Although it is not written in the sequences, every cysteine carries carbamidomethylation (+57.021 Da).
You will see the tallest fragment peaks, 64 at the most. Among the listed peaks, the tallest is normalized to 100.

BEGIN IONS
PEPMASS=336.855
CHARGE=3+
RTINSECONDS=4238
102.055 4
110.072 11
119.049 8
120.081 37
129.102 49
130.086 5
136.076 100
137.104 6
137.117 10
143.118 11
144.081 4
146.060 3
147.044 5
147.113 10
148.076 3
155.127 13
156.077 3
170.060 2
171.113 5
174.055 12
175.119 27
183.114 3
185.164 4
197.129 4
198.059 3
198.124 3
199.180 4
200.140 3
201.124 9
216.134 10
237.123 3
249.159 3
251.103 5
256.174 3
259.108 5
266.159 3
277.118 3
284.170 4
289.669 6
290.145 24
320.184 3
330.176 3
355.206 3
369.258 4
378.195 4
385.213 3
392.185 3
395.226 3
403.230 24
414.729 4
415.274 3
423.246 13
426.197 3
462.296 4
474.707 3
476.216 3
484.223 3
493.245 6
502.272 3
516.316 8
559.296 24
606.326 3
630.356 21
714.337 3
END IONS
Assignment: YSKNILDR
Certainty: firm
Modifications: none
Monoisotopic mass: 1007.5400 Da
Explained intensity: 43%
Protein match: Zinc-alpha-2-glycoprotein (AZGP1, P25311)
Order not fixed by the main ion series: none
Fragment assignments: 136.076 [Y immonium]; 175.119 [y1]; 198.124 [internal SK-H2O]; 216.134 [internal SK]; 251.103 [b2]; 290.145 [y2]; 330.176 [internal SKN]; 403.230 [y3]; 414.729 [y7-NH3++]; 423.246 [y7++]; 476.216 [b4-NH3]; 493.245 [b4]; 516.316 [y4]; 606.326 [b5]; 630.356 [y5]

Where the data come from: The sample comes from Homo sapiens. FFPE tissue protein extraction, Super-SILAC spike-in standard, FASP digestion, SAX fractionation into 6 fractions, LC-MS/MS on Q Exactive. Sample details: material: prostate tissue (FFPE); method: Super-SILAC spike-in, Q Exactive; extract: whole cell protein extract, FASP, SAX fractionated. Protein cleavage by trypsin. The fragments were produced by HCD.